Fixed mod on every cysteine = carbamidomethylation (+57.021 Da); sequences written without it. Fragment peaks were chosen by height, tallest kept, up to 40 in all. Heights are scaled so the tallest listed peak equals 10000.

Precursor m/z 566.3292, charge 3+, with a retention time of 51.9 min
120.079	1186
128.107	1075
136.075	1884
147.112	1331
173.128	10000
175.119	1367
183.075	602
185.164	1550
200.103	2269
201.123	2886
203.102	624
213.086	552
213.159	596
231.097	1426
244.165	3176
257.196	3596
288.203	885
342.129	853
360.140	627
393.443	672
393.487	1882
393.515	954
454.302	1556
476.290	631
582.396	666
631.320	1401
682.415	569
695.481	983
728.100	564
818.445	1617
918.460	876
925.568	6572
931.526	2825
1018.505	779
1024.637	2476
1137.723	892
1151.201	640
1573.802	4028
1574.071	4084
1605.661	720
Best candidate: TVETELVTEIKPIPK
Confidence: high
Chemical formula: C77H133N17O25
Error: -0.0 ppm
Intensity explained: 51%
Cleavages seen: 9 of 14
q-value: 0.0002
Taxon: Schistosoma mansoni
Order not shown by the fragments: T1-V2, E3-E5, T8-E9, P12-I13
Peak labels:
y(1)	147.112
a(2)	173.128
int. LV-CO	185.164
b(2)	201.123
int. ET-CO	203.102
int. ET-H2O	213.086
int. LV	213.159
int. ET	231.097
y(2)	244.165
int. ETE-H2O	342.129
int. ETE	360.140
y(4)	454.302
y(5)	582.396
y(6)	695.481
y(8)	925.568
y(9)	1024.637
y(10)	1137.723

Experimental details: The sample comes from Schistosoma mansoni. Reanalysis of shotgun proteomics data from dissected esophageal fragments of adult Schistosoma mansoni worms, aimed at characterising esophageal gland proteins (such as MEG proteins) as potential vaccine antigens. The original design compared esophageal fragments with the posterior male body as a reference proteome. Conditions of this sample: material: esophageal fragment of adult worm; time: adult, 45 days after mouse infection. Digestion protease: trypsin. The peptides were measured on Q Exactive HF.